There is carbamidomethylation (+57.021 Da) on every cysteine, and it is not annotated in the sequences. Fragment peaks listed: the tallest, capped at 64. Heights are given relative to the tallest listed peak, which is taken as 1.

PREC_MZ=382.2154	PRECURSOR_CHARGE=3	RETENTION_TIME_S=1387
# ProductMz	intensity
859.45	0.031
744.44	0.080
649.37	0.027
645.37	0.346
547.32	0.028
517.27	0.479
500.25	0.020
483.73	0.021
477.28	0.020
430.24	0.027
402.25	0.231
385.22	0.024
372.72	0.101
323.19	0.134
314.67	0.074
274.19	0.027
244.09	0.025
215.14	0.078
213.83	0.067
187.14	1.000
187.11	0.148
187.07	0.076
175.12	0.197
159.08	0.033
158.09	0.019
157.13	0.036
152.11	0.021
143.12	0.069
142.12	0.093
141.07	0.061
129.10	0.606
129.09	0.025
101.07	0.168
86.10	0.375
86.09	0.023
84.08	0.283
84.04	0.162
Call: TLADVKDQVR
How sure: very high
PTMs: none
Calculated mass: 1143.6248 Da
Share of listed intensity explained: 76%
Bonds covered: 8 of 9
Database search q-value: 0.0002
Measured neutral mass: 1143.624 Da
Residues the ladder does not order: T1-L2
Marked peaks:
| m/z | ion |
|---|---|
| 84.04 | imm Q-NH3 |
| 84.08 | imm K-NH3 |
| 86.10 | imm L/I |
| 101.07 | imm Q |
| 158.09 | y1-NH3 |
| 159.08 | internal AD-CO |
| 175.12 | y1 |
| 187.07 | internal AD |
| 187.14 | a2 |
| 215.14 | b2 |
| 244.09 | internal DQ |
| 274.19 | y2 |
| 314.67 | y5-NH3++ |
| 323.19 | y5++ |
| 372.72 | y6++ |
| 385.22 | y3-NH3 |
| 402.25 | y3 |
| 430.24 | y7++ |
| 500.25 | y4-NH3 |
| 517.27 | y4 |
| 645.37 | y5 |
| 744.44 | y6 |
| 859.45 | y7 |

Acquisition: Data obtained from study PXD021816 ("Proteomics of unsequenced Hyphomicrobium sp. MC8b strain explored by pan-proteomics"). The sample comes from Hyphomicrobium sp. MC8b. Recorded for this sample: strain: MC8b; material: cells; medium: mineral minimal medium; time: exponential phase; genome: PRJEB40967. The digest was prepared with trypsin. The instrument in this experiment was Q Exactive HF.